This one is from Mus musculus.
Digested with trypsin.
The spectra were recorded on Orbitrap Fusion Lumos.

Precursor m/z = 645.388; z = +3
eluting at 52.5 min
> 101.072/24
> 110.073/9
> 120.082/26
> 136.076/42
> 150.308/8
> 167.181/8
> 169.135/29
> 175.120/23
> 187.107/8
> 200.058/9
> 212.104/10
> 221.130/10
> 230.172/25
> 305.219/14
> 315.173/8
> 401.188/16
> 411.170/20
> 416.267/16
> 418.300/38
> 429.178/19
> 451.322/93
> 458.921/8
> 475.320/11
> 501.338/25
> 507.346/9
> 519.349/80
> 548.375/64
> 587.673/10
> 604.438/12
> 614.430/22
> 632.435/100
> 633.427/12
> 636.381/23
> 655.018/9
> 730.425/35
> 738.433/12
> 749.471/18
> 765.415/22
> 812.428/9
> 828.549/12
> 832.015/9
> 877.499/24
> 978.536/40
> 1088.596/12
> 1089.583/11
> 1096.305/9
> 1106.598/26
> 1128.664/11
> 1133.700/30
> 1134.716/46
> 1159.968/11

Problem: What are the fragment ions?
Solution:
175.120 → y1 +R
416.267 → y3 +QI
730.425 → y6 +SNL
877.499 → y7 +F
978.536 → y8 +T
1106.598 → y9 +Q
418.300 → b1 +(+304.21)-I
519.349 → b2 +T
632.435 → b3 +I
828.549 → b5 +PV
1088.596 → y9-H2O
1089.583 → y9-NH3
501.338 → b2-H2O
614.430 → b3-H2O
604.438 → a3
101.072 → imm(Q)
120.082 → imm(F)
305.219 → intact tag

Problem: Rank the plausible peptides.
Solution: (+304.21)-ITIPVQTFSNLQIR
Probability: 0.99

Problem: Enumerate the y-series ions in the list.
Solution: y1, y3, y6, y7, y8 and y9.

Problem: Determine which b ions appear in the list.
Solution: b1, b2, b3 and b5.

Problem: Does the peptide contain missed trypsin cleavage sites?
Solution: None.